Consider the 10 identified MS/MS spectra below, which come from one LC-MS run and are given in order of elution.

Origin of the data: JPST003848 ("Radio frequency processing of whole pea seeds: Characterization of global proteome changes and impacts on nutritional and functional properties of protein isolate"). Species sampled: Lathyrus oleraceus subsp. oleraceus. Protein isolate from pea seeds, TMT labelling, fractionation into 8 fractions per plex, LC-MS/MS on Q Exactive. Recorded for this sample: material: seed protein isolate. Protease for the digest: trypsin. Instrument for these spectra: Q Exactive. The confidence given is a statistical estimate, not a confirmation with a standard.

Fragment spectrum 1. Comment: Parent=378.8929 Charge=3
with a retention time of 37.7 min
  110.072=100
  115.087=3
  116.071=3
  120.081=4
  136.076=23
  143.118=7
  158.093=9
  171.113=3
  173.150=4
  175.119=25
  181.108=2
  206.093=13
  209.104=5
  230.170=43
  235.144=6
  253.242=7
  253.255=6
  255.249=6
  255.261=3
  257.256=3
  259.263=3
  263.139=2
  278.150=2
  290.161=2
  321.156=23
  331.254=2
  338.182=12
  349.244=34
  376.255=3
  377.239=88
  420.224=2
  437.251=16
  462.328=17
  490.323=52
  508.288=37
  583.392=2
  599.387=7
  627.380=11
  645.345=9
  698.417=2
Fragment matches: y1 175.119; y2 338.182; y3 437.251; y4 508.288; y5 645.345; b1 377.239; b2 490.323; b3 627.380; b4 698.417; y1-NH3 158.093; y2-NH3 321.156; y3-NH3 420.224; a1 349.244; a2 462.328; a3 599.387; int(AV-CO) 143.118; int(AV) 171.113; int(HA-CO) 181.108; int(HA) 209.104; int(VY-CO) 235.144; int(VY) 263.139; immonium H 110.072; immonium F 120.081; immonium Y 136.076; intact tag 230.170
Matches: {"(tmt)-FLHAVYR": "secure, 99%"}
Modifications: a TMT 6/10/11-plex tag on the N-terminus
Formula: C52[13C]4H84N13[15N]O11
Precursor mass error: +1.8 ppm
Matched intensity: 90%
Cleavages seen: 6 of 6
Organism: Pisum sativum
Neutral mass: 1133.657 Da

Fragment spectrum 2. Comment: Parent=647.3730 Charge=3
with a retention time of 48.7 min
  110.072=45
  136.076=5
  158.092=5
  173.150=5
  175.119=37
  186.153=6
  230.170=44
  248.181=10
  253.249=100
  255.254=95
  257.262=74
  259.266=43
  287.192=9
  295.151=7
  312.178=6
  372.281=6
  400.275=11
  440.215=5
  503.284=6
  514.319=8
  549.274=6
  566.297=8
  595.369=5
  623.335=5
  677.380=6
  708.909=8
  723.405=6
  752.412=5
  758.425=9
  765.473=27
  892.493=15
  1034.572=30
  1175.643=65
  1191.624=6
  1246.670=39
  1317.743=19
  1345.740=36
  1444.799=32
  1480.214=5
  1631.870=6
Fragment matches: y1 175.119; y2 312.178; y5 595.369; y7 765.473; y10 1034.572; b1 287.192; b2 400.275; b3 549.274; b8 1246.670; b9 1345.740; b10 1444.799; b11++ 758.425; y1-NH3 158.092; y2-NH3 295.151; a2 372.281; a9 1317.743; int(PGDAV) 440.215; immonium H 110.072; intact tag 230.170
Matches: {"[+229.1629]-GLC[+45.9877]K[+229.1629]PGDAVVALHR": "probable, 90%"}
Organism: Pisum sativum
Neutral mass: 1939.097 Da

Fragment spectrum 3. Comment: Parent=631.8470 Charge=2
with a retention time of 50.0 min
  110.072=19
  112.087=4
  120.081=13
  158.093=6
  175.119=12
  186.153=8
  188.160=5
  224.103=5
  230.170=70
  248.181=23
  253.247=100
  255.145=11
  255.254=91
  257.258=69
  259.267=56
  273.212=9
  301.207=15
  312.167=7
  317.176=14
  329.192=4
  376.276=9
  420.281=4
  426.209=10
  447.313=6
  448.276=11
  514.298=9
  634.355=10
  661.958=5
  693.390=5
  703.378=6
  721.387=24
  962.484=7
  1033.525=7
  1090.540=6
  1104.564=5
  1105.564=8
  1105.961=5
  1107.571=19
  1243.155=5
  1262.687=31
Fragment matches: y1 175.119; y3 329.192; y8 962.484; b1 301.207; b2 448.276; b3 634.355; b4 721.387; y1-NH3 158.093; y2-NH3 255.145; y3-NH3 312.167; y4-NH3 426.209; b4-H2O 703.378; a1 273.212; a2 420.281; a4 693.390; parent 1262.687; immonium R-NH3 112.087; immonium F 120.081; intact tag 230.170
Matches: {"(tmt)-AFWSVNGPR": "secure, 99%"}
Modifications: a TMT 6/10/11-plex tag on the N-terminus
Formula: C56[13C]4H88N15[15N]O14
Precursor mass error: +1.9 ppm
Matched intensity: 35%
Cleavages seen: 6 of 8
Organism: Pisum sativum
Neutral mass: 1261.679 Da

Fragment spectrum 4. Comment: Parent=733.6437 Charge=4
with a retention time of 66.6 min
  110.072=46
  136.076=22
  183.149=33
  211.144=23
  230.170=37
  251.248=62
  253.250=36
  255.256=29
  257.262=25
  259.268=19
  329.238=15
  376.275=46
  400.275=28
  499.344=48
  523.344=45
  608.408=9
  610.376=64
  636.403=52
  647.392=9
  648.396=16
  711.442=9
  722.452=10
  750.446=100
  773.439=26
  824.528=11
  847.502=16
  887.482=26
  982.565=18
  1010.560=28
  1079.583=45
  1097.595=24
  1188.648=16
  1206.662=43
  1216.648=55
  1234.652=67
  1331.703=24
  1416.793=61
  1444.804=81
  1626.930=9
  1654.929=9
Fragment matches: y1 376.275; y2 523.344; y3 610.376; y4 773.439; y5 887.482; b1 329.238; b2 400.275; b3 499.344; b4 636.403; b5 750.446; b6 847.502; b7 1010.560; b8 1097.595; b9 1234.652; b10 1331.703; b13 1654.929; b8-H2O 1079.583; b9-H2O 1216.648; a4 608.408; a5 722.452; a7 982.565; a9 1206.662; a13 1626.930; int(PL-CO) 183.149; int(PL) 211.144; immonium H 110.072; immonium Y 136.076; intact tag 230.170
Matches: {"[+229.1629]-VAVHNPYSHPLPIC[+45.9877]QINYSFK[+229.1629]": "probable, 90%"}
Organism: Pisum sativum
Neutral mass: 2930.546 Da

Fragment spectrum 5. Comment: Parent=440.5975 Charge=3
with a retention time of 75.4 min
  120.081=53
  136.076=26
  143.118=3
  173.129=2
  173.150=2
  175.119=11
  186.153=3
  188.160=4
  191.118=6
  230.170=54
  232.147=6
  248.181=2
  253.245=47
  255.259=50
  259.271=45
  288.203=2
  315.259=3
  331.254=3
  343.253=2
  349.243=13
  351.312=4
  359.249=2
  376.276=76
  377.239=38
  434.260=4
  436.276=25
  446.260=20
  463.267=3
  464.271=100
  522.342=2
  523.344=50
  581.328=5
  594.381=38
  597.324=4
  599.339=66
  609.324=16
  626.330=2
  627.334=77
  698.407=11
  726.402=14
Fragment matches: y1 376.276; y2 523.344; y3 594.381; b1 377.239; b2 464.271; b3 627.334; b4 726.402; y1-NH3 359.249; y6-H2O++ 463.267; b2-H2O 446.260; b3-H2O 609.324; a1 349.243; a2 436.276; a3 599.339; a4 698.407; immonium F 120.081; immonium Y 136.076; intact tag 230.170
Matches: {"(tmt)-FSYVAFK(tmt)": "secure, 99%"}
Modifications: a TMT 6/10/11-plex tag on the N-terminus and a TMT 6/10/11-plex tag on K7
Formula: C60[13C]8H100N10[15N]2O14
Precursor mass error: +1.2 ppm
Matched intensity: 76%
Cleavages seen: 6 of 6
Neutral mass: 1318.771 Da

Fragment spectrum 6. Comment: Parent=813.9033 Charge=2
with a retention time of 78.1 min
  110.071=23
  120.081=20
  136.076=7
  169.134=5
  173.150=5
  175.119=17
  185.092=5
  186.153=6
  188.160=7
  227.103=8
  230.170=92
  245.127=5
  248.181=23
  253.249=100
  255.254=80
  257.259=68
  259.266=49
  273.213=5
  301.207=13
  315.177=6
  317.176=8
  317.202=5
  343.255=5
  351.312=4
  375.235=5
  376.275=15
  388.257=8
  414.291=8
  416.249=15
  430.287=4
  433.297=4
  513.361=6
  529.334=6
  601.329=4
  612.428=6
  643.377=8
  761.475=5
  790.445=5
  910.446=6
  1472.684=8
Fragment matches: y1 175.119; y3 375.235; y5 601.329; b1 416.249; b2 529.334; b3 643.377; b4 790.445; y2-NH3 245.127; a1 388.257; immonium F 120.081; intact tag 230.170
Matches: {"[+229.1629]-WINFC[+45.9877]SPELSR": "probable, 90%"}
Organism: Pisum sativum
Neutral mass: 1625.792 Da

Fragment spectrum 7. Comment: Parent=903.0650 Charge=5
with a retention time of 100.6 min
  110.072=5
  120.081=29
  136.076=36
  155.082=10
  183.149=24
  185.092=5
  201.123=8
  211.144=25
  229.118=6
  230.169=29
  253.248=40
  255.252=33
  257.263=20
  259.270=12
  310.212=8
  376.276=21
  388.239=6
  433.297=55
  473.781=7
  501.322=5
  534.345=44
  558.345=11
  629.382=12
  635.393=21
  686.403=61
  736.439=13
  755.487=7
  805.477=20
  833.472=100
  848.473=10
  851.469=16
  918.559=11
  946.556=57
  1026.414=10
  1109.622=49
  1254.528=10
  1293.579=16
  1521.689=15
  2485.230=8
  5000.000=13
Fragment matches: y1 376.276; y2 433.297; y3 534.345; y4 635.393; y5 736.439; y6 851.469; y20 2485.230; b2 388.239; b3 501.322; b4 558.345; b5 629.382; b6 686.403; b7 833.472; b8 946.556; b9 1109.622; a7 805.477; a8 918.559; int(PG) 155.082; int(PL-CO) 183.149; int(SI) 201.123; int(PL) 211.144; int(DI) 229.118; int(PLV) 310.212; immonium F 120.081; immonium Y 136.076; intact tag 230.169
Matches: {"[+229.1629]-ASIGAGFIYPLVGTMSTMPGLPTRPC[+45.9877]FYDIDIDTTTGK[+229.1629]": "probable, 90%"}
Organism: Pisum sativum
Neutral mass: 4510.289 Da

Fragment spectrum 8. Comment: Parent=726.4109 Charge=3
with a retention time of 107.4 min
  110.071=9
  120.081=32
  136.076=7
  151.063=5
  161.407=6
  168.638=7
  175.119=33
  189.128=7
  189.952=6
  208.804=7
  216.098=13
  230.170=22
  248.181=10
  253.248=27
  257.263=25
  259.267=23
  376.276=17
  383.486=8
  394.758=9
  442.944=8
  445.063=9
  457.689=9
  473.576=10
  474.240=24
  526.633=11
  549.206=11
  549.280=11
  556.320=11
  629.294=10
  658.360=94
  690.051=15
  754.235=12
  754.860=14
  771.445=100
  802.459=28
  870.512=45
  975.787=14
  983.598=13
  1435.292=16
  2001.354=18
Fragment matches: y1 175.119; y4 549.280; b2 474.240; b4 658.360; b5 771.445; b6 870.512; b7 983.598; y5-CH4SO 556.320; y7-CH4SO 802.459; int(SQ) 216.098; immonium F 120.081; intact tag 230.170
Matches: {"(tmt)-EDIAIVLISQFVANM(ox)IR": "probable, 90%"}
Modifications: a TMT 6/10/11-plex tag on the N-terminus and oxidation on M15
Formula: C95[13C]4H166N23[15N]O28S
Precursor mass error: -0.9 ppm
Matched intensity: 56%
Cleavages seen: 7 of 16
Organism: Pisum sativum
Neutral mass: 2176.211 Da

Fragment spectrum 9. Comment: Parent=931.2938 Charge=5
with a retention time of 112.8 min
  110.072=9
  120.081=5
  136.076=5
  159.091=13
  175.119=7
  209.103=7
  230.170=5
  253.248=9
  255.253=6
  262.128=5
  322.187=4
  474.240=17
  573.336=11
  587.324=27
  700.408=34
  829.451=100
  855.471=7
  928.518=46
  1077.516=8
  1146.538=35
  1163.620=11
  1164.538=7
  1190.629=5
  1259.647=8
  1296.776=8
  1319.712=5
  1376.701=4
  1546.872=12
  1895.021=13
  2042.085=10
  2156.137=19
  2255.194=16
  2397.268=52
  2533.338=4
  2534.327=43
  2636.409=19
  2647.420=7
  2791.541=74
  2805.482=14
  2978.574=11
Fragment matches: y1 175.119; y5 573.336; y12 1296.776; y14 1546.872; y15++ 855.471; y17 1895.021; y18 2042.085; y19 2156.137; y20 2255.194; y21++ 1163.620; y22 2397.268; y23 2534.327; y24 2647.420; y26 2805.482; b2 474.240; b3 587.324; b4 700.408; b5 829.451; b6 928.518; b7 1077.516; b8 1164.538; b10 1376.701; b8-H2O 1146.538; int(HA) 209.103; int(ALH) 322.187; immonium H 110.072; immonium F 120.081; immonium Y 136.076; immonium W 159.091; intact tag 230.170
Matches: {"[+229.1629]-EDLIEVC[+45.9877]SIVIWTASALHAAVNFGQYSYGGLILNRPTLSR": "probable, 90%"}
Neutral mass: 4651.433 Da

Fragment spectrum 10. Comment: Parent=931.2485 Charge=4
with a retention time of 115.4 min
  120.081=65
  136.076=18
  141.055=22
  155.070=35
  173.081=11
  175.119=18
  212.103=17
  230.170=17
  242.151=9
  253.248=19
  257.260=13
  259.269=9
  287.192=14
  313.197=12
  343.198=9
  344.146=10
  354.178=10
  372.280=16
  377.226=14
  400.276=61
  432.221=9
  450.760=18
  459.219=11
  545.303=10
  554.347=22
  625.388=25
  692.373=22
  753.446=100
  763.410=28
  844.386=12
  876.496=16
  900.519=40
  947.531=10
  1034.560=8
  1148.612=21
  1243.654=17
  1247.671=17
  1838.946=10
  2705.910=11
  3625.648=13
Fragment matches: y1 175.119; y3 432.221; y4 545.303; y5 692.373; y6 763.410; y7 876.496; y8 947.531; y9 1034.560; y10 1148.612; y11 1247.671; b1 287.192; b2 400.276; b4 554.347; b5 625.388; b6 753.446; b7 900.519; b10 1243.654; a2 372.280; int(QL) 242.151; int(LTQ) 343.198; int(VED) 344.146; int(PGAQ) 354.178; immonium F 120.081; immonium Y 136.076; intact tag 230.170
Matches: {"(tmt)-GIPGAQFVEDVQTYLTQLGLDVNSALAFLQER": "secure, 99%"}
Modifications: a TMT 6/10/11-plex tag on the N-terminus
Formula: C165[13C]4H266N41[15N]O52
Precursor mass error: +2.2 ppm
Matched intensity: 72%
Cleavages seen: 17 of 31
Organism: Pisum sativum
Neutral mass: 3720.965 Da